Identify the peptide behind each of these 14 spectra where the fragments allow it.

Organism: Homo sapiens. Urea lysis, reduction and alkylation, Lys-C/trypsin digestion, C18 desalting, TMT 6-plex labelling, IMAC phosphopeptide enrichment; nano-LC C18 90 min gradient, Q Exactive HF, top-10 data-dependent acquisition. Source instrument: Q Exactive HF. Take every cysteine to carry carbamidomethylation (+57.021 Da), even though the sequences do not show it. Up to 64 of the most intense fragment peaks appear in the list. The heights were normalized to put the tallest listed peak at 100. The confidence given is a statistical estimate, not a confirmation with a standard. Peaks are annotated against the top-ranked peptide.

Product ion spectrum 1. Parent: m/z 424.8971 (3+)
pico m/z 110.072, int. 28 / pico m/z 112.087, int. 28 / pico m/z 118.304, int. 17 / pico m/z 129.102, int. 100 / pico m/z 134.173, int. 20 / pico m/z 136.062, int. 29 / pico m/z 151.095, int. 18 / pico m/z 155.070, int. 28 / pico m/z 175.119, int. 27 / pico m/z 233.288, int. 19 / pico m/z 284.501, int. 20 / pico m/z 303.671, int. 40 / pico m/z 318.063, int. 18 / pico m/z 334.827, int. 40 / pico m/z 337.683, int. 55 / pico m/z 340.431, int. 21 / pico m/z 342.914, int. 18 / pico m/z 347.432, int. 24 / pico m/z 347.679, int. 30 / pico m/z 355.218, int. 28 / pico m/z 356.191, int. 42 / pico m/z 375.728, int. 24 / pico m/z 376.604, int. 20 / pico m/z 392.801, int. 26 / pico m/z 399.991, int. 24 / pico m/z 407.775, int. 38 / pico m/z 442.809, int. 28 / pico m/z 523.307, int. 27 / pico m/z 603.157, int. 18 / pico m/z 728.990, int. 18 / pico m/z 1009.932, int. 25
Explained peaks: no ion series assigned
Hits: not identified

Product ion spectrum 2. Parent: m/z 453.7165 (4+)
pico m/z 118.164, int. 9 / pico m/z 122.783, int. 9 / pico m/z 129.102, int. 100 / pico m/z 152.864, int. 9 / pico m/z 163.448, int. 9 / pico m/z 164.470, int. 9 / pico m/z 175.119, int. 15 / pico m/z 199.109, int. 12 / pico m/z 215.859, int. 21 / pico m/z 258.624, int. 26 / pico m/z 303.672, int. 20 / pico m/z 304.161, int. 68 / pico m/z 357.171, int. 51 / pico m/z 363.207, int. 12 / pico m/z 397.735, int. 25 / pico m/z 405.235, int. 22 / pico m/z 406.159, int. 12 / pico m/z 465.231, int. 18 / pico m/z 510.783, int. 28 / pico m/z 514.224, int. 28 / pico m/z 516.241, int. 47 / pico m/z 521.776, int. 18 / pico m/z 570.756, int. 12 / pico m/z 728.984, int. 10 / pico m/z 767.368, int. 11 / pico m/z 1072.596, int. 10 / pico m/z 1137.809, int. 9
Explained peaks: no ion series assigned
Hits: unidentified

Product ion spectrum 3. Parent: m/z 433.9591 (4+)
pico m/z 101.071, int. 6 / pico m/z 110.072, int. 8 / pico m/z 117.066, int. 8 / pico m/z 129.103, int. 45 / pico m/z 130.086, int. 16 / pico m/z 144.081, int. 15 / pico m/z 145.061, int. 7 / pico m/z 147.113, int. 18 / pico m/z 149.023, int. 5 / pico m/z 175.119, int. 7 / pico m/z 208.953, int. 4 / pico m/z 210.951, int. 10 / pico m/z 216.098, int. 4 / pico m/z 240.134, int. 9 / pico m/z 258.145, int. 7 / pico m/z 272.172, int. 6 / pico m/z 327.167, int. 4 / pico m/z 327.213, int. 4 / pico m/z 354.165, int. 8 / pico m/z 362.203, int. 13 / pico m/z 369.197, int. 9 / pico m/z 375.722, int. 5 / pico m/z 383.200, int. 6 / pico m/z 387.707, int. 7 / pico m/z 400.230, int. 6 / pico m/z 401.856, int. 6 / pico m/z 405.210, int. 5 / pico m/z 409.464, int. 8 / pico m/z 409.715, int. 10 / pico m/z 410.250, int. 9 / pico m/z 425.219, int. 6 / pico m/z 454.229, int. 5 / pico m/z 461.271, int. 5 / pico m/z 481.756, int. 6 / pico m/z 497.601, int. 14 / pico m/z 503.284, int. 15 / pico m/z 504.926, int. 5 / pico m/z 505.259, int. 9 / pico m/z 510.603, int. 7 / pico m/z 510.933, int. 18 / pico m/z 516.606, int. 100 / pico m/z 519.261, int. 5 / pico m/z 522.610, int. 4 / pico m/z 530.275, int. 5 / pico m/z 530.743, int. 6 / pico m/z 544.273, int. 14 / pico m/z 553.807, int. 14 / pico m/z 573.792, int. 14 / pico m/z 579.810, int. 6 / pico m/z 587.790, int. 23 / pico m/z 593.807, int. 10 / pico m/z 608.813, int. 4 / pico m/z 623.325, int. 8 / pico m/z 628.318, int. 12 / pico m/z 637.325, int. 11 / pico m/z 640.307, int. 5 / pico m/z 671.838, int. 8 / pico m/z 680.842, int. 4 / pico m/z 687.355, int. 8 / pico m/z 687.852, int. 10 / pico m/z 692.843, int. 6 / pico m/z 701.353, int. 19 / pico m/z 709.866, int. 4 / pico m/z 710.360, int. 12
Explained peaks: 147.113 -> y1, 362.203 -> y3, 461.271 -> y4, 145.061 -> b2, 129.103 -> y1-H2O, 130.086 -> y1-NH3, 258.145 -> y2-NH3, 327.167 -> b4-H3PO4, 519.261 -> b10-H3PO4++, 587.790 -> b11-H3PO4++, 680.842 -> b13-H3PO4++, 117.066 -> a2, 409.464 -> precursor-H3PO4++++, 101.071 -> Q immonium, 110.072 -> H immonium, 409.715 -> precursor-H3PO4++++ M+1
Hits:
#1 SGS[Phospho]LERDRPGHVSQK (0.85)
#2 S[Phospho]GSLERDRPGHVSQK (0.10)
Positional isomers that this scan does not fully resolve.
Mods: phosphorylation on S3
Backbone bonds with an ion: 4 of 14

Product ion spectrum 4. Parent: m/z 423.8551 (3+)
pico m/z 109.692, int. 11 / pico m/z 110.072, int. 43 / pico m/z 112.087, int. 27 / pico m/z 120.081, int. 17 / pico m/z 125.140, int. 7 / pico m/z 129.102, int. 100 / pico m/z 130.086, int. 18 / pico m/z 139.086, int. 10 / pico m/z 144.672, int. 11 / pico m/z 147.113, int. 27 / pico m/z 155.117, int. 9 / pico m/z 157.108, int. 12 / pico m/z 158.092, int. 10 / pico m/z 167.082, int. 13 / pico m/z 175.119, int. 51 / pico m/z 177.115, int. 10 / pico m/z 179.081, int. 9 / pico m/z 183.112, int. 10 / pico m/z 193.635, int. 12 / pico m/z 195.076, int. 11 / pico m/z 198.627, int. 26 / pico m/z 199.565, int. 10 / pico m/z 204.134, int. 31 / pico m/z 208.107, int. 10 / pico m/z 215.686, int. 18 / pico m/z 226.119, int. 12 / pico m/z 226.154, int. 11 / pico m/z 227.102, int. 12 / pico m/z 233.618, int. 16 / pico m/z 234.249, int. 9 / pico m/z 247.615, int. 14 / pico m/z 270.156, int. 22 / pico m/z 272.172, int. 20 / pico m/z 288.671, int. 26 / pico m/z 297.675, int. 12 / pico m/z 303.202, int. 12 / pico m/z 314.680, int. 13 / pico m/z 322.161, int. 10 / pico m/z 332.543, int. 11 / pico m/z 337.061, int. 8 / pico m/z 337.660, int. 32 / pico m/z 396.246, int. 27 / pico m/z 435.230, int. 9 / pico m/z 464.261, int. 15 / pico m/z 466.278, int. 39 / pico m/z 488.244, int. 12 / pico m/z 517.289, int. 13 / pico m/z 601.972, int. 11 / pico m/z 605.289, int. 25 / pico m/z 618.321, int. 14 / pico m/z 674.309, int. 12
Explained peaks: no ion series assigned
Hits: unknown

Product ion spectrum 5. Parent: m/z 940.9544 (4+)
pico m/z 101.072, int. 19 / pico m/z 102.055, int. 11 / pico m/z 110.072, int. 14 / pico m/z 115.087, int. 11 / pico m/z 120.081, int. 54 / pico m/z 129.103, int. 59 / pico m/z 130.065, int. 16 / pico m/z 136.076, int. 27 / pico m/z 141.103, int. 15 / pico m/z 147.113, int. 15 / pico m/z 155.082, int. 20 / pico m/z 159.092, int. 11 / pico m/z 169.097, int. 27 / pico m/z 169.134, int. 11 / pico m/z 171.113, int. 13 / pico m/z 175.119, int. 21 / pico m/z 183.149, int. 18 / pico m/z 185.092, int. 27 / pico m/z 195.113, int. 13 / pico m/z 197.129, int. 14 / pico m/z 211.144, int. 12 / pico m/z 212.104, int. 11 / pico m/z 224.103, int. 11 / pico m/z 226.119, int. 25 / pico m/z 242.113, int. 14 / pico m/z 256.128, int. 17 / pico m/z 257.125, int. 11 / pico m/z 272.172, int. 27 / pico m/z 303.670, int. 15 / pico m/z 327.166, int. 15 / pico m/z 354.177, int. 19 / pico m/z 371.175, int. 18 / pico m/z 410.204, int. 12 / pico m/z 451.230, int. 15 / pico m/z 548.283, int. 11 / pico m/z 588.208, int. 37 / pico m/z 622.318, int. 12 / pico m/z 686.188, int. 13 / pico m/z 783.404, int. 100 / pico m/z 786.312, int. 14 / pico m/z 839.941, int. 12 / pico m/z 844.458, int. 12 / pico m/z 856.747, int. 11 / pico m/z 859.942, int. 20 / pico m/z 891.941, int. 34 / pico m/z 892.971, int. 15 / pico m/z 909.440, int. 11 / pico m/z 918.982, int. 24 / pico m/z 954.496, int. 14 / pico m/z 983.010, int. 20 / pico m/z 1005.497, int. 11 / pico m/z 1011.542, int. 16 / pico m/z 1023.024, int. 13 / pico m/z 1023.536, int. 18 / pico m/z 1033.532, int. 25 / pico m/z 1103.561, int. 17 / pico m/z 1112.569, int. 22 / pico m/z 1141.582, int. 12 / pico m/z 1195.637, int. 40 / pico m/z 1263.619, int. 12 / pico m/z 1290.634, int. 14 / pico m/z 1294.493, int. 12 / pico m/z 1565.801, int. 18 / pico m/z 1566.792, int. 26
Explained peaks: no ion series assigned
Hits: no peptide assigned

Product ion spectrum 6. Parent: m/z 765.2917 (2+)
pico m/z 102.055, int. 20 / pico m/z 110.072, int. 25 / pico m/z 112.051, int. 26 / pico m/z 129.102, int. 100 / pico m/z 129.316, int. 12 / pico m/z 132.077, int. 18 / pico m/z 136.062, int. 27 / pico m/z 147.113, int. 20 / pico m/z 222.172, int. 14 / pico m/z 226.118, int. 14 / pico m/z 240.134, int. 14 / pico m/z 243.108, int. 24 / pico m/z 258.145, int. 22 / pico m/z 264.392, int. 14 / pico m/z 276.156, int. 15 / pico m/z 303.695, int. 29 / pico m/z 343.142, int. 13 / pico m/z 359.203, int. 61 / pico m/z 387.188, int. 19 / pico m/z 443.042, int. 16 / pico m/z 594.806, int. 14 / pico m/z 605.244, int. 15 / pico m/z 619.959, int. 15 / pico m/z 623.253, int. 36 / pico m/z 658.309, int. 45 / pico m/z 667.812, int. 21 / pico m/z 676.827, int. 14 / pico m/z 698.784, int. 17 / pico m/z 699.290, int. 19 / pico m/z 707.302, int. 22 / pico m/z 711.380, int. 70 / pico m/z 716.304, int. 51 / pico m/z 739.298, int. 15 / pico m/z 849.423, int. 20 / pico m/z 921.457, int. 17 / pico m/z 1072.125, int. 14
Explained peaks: no ion series assigned
Hits: no confident match

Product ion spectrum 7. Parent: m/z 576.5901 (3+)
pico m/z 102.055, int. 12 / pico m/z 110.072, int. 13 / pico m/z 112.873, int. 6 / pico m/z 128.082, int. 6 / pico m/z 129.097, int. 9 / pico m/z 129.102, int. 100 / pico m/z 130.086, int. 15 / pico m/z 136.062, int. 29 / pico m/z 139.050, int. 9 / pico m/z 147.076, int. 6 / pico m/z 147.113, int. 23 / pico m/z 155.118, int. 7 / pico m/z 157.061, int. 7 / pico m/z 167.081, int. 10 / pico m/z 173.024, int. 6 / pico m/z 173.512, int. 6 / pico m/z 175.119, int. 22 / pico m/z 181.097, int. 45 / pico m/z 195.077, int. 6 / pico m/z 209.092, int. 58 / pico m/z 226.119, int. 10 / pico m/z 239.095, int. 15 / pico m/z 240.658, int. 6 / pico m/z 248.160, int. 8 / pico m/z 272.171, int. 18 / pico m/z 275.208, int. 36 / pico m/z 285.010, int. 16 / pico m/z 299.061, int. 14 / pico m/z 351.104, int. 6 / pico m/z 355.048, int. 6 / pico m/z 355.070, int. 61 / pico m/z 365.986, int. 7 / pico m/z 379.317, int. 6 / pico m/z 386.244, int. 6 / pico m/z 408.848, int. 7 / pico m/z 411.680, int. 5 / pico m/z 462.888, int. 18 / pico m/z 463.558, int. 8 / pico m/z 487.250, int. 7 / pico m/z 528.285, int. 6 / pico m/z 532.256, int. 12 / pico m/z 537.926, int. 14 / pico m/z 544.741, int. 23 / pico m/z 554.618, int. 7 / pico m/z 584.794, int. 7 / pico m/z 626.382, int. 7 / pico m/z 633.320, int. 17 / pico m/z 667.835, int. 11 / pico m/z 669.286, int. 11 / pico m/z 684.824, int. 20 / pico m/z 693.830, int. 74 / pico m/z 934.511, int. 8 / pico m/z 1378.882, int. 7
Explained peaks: no ion series assigned
Hits: no peptide assigned

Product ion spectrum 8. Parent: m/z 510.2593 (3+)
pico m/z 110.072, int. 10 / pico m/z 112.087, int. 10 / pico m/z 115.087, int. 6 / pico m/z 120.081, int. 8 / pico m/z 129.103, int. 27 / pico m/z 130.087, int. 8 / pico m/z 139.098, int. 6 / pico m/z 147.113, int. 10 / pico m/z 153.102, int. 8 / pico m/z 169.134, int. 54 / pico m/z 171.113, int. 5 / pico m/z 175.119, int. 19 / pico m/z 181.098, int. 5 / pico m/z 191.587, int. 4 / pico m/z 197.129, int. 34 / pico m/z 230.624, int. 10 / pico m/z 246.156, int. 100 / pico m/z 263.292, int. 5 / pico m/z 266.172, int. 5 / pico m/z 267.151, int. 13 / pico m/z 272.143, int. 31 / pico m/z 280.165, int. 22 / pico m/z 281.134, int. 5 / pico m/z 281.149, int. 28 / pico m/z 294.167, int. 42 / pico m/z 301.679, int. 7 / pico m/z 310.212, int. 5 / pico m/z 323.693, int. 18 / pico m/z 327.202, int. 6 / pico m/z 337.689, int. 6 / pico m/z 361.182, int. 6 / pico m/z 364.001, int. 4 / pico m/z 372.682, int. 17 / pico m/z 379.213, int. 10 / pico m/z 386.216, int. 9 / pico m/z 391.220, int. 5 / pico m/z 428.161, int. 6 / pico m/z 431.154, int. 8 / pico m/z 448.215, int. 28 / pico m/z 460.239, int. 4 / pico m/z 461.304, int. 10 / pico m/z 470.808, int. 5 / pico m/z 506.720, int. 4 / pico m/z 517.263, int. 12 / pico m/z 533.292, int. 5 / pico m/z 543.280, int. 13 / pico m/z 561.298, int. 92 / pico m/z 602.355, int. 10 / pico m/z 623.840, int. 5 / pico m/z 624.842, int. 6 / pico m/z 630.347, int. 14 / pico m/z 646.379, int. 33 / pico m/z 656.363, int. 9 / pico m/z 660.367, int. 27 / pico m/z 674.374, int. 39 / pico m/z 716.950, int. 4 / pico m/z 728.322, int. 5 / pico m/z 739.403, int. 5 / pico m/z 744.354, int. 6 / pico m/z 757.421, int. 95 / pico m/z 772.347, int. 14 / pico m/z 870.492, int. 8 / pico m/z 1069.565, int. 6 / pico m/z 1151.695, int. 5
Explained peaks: 175.119 -> y1, 246.156 -> y2, 361.182 -> y3, 181.098 -> y3++, 448.215 -> y4, 561.298 -> y5, 281.149 -> y5++, 660.367 -> y6, 757.421 -> y7, 379.213 -> y7++, 294.167 -> b2, 391.220 -> b3, 772.347 -> b6, 739.403 -> y7-H2O, 460.239 -> b4-H3PO4, 230.624 -> b4-H3PO4++, 674.374 -> b6-H3PO4, 337.689 -> b6-H3PO4++, 386.216 -> b7-H3PO4++, 266.172 -> a2, 744.354 -> a6, 169.134 -> internal PV-CO, 197.129 -> internal PV, 310.212 -> internal LPV, 110.072 -> H immonium, 112.087 -> R-NH3 immonium
Hits:
#1 RHPS[Phospho]TLPVISDAR (0.95)
#2 RHPST[Phospho]LPVISDAR (0.05)
Positional isomers that this scan does not fully resolve.
Mods: phosphorylation on S4
Backbone bonds with an ion: 9 of 12

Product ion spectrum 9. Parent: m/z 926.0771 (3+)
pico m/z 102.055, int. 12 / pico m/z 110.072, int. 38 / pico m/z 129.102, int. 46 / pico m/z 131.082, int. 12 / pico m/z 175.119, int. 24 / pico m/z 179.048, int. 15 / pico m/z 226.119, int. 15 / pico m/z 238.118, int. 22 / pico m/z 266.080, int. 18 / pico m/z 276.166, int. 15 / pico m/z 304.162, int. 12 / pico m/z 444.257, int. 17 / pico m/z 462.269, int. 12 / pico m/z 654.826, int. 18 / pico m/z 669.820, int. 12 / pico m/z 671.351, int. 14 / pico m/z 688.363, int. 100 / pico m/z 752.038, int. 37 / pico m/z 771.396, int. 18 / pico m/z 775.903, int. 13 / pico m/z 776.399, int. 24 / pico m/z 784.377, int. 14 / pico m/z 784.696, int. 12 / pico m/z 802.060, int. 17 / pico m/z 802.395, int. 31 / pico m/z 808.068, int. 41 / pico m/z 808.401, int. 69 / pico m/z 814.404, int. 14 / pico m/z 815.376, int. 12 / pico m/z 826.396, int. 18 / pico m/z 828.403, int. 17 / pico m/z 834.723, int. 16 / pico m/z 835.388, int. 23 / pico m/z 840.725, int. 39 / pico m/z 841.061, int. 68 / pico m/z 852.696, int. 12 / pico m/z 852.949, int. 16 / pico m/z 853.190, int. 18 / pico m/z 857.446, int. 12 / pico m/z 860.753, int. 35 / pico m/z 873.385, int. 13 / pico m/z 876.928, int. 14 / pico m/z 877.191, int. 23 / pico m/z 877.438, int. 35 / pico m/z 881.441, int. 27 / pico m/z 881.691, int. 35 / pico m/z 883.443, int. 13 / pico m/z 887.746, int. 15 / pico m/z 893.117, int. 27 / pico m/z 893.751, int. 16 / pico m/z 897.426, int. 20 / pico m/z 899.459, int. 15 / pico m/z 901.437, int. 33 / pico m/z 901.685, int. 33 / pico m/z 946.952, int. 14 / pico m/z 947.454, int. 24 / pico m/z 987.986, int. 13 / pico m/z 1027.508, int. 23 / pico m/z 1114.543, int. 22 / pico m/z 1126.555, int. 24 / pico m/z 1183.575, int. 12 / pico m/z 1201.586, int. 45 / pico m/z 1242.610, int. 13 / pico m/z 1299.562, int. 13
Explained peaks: no ion series assigned
Hits: unassigned

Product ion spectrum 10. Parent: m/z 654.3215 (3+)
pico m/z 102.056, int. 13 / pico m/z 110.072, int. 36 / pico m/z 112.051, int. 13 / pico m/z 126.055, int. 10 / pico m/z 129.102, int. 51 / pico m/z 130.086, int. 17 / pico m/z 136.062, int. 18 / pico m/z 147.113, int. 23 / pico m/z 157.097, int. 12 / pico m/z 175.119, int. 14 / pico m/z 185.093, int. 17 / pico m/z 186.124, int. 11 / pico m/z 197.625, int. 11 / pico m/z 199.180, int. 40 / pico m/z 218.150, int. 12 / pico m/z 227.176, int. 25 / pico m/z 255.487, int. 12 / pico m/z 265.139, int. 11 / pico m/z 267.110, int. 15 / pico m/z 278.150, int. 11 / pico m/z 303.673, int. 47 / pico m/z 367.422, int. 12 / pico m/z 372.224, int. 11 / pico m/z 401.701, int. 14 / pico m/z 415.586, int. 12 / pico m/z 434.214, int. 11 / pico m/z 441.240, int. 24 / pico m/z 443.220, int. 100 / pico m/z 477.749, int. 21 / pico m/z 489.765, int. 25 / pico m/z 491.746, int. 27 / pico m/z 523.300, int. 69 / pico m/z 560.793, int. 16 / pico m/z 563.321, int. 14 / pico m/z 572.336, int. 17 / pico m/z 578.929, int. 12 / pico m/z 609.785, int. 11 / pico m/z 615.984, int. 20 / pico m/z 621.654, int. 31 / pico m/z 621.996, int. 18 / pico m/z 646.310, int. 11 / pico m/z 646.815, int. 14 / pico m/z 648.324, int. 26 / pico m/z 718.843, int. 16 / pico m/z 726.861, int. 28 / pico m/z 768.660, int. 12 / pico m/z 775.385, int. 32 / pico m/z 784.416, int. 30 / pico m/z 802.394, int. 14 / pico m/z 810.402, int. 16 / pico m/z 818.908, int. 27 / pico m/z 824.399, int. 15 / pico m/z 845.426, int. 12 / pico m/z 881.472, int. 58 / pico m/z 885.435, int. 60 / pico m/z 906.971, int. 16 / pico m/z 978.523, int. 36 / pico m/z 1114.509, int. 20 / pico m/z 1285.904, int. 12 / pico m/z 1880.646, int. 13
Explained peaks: no ion series assigned
Hits: unidentified

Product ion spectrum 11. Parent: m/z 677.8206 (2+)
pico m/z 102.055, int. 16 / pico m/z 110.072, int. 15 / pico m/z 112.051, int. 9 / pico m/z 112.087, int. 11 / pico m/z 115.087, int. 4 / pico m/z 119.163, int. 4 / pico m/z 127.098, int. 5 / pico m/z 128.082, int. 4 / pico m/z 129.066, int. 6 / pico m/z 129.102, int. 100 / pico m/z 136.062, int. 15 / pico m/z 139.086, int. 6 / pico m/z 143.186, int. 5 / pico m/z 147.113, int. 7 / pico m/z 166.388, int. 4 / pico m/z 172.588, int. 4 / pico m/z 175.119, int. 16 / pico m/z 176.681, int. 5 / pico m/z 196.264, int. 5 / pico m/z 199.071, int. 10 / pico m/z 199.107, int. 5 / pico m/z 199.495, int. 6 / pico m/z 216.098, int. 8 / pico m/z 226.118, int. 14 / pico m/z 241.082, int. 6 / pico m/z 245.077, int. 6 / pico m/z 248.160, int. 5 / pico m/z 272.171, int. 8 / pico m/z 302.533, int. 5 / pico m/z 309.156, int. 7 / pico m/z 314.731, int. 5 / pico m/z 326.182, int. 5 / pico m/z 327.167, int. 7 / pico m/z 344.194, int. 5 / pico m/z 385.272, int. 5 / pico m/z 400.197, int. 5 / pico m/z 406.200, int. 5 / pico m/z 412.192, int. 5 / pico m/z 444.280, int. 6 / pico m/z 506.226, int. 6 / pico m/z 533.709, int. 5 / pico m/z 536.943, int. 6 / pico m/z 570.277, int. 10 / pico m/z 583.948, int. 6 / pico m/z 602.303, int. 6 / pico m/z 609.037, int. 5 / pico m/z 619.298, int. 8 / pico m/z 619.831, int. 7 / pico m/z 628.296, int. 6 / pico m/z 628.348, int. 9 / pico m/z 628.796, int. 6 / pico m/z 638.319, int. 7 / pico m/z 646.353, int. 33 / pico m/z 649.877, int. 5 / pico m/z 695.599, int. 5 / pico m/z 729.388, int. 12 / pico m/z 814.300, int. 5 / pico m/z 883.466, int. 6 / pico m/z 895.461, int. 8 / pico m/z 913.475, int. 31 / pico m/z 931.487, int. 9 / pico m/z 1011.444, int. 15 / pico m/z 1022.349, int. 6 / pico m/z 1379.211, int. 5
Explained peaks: no ion series assigned
Hits: no reliable match

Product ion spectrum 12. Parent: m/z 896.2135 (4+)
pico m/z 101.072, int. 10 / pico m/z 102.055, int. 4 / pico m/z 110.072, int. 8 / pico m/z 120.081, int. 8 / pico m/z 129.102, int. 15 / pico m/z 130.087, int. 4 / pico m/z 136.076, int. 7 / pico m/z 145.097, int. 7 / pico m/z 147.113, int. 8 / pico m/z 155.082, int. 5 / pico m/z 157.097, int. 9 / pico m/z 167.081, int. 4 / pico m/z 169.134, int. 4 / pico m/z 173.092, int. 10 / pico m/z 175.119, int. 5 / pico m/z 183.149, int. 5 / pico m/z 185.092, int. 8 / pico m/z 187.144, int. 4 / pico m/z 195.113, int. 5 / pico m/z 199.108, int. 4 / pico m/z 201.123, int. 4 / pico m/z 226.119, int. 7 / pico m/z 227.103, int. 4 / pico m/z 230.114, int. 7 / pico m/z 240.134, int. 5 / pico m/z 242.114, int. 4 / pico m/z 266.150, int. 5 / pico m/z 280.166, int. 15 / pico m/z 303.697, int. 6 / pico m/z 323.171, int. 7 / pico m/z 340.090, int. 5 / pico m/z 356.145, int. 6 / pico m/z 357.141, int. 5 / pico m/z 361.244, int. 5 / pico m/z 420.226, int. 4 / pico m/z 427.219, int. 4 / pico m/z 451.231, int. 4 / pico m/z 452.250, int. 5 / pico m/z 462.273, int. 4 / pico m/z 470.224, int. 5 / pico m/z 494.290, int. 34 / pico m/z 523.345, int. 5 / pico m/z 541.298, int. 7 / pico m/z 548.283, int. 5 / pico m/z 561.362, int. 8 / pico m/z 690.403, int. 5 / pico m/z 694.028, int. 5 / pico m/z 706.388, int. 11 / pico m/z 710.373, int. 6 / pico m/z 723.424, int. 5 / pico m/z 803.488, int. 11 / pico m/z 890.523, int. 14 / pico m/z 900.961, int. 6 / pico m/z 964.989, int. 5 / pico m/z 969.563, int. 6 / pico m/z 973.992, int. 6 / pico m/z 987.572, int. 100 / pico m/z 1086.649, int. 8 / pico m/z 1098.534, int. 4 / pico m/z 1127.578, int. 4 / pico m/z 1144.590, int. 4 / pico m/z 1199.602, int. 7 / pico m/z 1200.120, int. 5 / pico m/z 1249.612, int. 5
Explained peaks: no ion series assigned
Hits: no peptide assigned

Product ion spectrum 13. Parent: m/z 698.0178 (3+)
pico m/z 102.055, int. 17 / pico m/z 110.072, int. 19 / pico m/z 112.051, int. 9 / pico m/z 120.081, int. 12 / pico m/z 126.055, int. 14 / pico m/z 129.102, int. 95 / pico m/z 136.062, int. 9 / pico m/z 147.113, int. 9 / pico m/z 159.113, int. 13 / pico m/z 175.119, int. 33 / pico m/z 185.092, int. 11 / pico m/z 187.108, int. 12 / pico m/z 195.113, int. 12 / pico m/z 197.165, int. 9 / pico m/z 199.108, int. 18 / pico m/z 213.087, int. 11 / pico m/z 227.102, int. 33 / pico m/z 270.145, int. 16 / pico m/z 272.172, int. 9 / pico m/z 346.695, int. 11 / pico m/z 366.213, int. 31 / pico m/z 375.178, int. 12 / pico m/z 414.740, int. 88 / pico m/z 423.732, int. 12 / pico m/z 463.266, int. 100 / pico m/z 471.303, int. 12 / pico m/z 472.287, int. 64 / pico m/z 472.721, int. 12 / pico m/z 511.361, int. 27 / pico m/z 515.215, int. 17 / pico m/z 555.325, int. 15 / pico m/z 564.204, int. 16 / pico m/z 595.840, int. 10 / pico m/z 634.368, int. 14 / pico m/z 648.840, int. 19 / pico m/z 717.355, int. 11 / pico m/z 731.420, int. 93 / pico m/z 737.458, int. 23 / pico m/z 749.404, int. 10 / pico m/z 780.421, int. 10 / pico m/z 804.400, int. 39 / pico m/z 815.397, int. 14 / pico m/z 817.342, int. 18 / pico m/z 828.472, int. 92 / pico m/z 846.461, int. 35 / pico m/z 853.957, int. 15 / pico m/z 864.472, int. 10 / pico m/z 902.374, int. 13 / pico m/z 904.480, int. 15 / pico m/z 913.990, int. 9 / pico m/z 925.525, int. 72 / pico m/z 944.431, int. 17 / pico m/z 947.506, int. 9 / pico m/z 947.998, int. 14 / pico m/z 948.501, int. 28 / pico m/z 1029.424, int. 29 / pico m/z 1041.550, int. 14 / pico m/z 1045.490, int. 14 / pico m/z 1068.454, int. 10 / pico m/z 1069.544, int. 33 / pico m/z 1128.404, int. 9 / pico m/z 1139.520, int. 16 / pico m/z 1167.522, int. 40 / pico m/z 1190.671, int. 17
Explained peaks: 175.119 -> y1, 272.172 -> y2, 471.303 -> y4, 634.368 -> y5, 731.420 -> y6, 366.213 -> y6++, 828.472 -> y7, 414.740 -> y7++, 925.525 -> y8, 463.266 -> y8++, 1190.671 -> y11, 595.840 -> y11++, 187.108 -> b2, 902.374 -> b8, 1167.522 -> b11, 780.421 -> y15-H3PO4++, 853.957 -> y16-H3PO4++, 904.480 -> y17-H3PO4++, 947.998 -> y18-H3PO4++, 270.145 -> b3-H2O, 804.400 -> b8-H3PO4, 1069.544 -> b11-H3PO4, 159.113 -> a2, 1139.520 -> a11, 195.113 -> internal PP, 120.081 -> F immonium, 948.501 -> y18-H3PO4++ M+1
Hits:
#1 VSTFSGRS[Phospho]PPAPPPYKAPR (0.55)
#2 VSTFS[Phospho]GRSPPAPPPYKAPR (0.45)
Positional isomers that this scan does not fully resolve.

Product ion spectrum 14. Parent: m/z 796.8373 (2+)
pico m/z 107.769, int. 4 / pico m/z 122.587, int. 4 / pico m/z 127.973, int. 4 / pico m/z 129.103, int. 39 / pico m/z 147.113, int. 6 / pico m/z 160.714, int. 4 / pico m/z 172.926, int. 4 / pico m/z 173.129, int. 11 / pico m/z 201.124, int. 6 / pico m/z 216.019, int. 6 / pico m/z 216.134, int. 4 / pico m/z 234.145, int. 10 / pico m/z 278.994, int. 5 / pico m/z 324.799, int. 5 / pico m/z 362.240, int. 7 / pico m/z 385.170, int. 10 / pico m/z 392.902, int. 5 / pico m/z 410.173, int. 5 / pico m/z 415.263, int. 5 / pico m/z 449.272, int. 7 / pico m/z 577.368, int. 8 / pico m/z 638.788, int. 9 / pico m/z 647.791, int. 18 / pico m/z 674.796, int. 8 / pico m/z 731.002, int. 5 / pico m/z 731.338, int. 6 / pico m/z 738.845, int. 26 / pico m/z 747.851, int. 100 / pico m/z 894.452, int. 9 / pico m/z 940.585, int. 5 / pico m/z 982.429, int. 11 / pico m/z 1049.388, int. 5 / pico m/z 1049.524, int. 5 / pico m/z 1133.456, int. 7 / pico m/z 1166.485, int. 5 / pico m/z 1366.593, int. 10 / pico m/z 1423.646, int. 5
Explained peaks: 147.113 -> y1, 362.240 -> y3, 577.368 -> y5, 894.452 -> y8, 201.124 -> b2, 129.103 -> y1-H2O, 647.791 -> y12-H3PO4++, 385.170 -> b4-H3PO4, 1133.456 -> b11-H3PO4, 674.796 -> b13-H3PO4++, 173.129 -> a2, 747.851 -> precursor-H3PO4++, 216.134 -> internal SK
Hits:
#1 SLS[Phospho]DSESDDSKSKK (0.80)
#2 KSLS[Phospho]DSESDDSKSK (0.05)